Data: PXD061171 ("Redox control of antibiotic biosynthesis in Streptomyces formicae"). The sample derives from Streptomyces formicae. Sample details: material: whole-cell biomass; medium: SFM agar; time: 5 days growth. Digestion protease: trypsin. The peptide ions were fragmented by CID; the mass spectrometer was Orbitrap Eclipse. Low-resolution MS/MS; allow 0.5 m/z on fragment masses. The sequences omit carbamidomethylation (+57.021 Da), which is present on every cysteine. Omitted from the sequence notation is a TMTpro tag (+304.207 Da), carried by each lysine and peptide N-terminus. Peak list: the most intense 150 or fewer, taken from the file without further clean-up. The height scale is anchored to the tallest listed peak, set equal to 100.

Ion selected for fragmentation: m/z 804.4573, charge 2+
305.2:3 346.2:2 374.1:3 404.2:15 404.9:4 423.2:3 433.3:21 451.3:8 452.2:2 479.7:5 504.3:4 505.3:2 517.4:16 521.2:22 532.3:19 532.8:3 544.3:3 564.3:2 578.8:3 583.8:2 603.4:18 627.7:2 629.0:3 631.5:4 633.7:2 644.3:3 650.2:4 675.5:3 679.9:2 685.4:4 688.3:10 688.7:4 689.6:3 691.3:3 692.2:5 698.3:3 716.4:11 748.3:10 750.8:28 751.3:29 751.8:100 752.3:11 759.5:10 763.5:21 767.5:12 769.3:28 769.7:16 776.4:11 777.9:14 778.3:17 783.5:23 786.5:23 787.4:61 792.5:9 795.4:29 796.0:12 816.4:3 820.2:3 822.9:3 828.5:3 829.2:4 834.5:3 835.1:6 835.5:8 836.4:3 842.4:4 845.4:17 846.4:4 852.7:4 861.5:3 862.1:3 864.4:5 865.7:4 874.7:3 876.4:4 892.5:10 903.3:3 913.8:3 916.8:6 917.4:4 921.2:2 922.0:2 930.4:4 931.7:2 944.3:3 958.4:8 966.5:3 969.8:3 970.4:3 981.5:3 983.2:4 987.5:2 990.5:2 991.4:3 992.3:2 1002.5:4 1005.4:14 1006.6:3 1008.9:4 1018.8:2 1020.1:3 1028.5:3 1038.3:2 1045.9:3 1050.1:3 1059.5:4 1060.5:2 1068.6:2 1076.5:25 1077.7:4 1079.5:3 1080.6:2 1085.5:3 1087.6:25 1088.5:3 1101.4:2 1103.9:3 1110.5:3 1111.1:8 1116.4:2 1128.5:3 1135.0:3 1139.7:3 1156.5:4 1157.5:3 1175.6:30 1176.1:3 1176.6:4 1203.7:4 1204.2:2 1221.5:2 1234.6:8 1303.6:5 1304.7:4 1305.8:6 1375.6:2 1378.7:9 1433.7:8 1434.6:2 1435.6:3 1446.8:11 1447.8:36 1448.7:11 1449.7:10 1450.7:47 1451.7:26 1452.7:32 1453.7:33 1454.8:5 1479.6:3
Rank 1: QVALELEFAQR
Conf.: confident
Next best: none
PTMs: only the fixed ones | Chemical formula: C66[13C]7H119N17[15N]2O21 | Precursor error: -0.2 ppm | Explained intensity: 24% | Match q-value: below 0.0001 | Taxon: Streptomyces formicae
Marked peaks: 374.1 = y3 | 433.3 = b1 | 521.2 = y4 | 532.3 = b2 | 603.4 = b3 | 650.2 = y5 | 698.3 = b4-H2O | 716.4 = b4 | 763.5 = y6 | 795.4 = p-H2O^2 | 828.5 = b5-NH3 | 845.4 = b5 | 846.4 = b5+i | 892.5 = y7 | 987.5 = y8-H2O | 1005.4 = y8 | 1006.6 = y8+i | 1076.5 = y9 | 1087.6 = b7 | 1088.5 = b7+i | 1175.6 = y10 | 1234.6 = b8 | 1305.8 = b9 | 1433.7 = b10 | 1434.6 = b10+i